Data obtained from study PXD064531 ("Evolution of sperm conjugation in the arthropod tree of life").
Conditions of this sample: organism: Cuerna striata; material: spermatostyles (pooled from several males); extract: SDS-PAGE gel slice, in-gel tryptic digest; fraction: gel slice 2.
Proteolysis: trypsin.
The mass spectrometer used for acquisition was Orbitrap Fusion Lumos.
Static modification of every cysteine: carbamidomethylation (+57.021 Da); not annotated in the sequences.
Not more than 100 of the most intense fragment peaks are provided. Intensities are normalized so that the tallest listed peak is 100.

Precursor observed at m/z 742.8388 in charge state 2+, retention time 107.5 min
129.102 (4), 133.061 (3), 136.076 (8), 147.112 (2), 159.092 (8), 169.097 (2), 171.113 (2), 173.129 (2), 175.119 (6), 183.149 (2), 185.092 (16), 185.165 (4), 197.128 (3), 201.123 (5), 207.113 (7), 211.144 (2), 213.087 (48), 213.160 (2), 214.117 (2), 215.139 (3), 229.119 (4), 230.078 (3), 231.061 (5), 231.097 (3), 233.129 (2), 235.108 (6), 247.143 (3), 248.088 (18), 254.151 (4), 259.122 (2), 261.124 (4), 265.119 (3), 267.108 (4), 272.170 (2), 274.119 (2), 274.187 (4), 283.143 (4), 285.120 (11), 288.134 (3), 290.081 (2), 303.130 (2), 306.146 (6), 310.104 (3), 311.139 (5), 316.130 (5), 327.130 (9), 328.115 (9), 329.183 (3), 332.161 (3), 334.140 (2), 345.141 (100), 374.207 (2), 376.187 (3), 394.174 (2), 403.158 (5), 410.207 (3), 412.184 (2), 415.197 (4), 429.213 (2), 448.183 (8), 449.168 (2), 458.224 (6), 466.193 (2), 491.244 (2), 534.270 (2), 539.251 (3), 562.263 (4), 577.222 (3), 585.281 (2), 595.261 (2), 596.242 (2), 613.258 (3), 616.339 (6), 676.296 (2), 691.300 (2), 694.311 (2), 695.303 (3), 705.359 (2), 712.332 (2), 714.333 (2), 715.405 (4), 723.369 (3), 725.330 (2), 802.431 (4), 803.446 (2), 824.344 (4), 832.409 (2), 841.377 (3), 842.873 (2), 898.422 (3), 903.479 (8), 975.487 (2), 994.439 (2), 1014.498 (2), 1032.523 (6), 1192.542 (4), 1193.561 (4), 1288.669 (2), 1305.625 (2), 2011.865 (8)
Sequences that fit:
- NSTYFVEWIPDN	secure, 99%
PTMs: none
Chemical formula: C69H93N15O22
Monoisotopic mass: 1483.6620 Da
Error: +0.7 ppm
Bonds covered: 9 of 11
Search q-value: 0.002
From protein: Tubulin beta chain (g.28965, A0A1B6FQ04)
Location: 337-348
Precursor neutral mass: 1483.663 Da
Fragment matches: 345.141 y(3)+ | 213.087 int. PD | 248.088 y(2)+ | 185.092 int. PD-CO | 285.120 b(3)-H2O+ | 328.115 y(3)-NH3+ | 327.130 y(3)-H2O+ | 136.076 imm Y | 448.183 b(4)-H2O+ | 159.092 imm W | 458.224 y(4)+ | 201.123 int. VE-CO | 311.139 int. YF | 316.130 int. EW | 231.061 y(2)-NH3+ | 562.263 int. FVEW | 415.197 int. VEW | 229.119 int. VE | 283.143 int. YF-CO | 824.344 b(7)-NH3+ | 133.061 y(1)+ | 376.187 int. FVE | 288.134 int. EW-CO | 841.377 b(7)+ | 247.143 int. FV | 230.078 y(2)-H2O+ | 539.251 int. YFVE | 695.303 b(6)-NH3+ | 265.119 int. TY | 613.258 b(5)+ | 410.207 int. YFV | 449.168 b(4)-NH3+ | 211.144 int. IP | 466.193 b(4)+ | 429.213 int. EWI | 412.184 int. TYF | 712.332 b(6)+ | 303.130 b(3)+ | 394.174 int. TYF-H2O | 183.149 int. IP-CO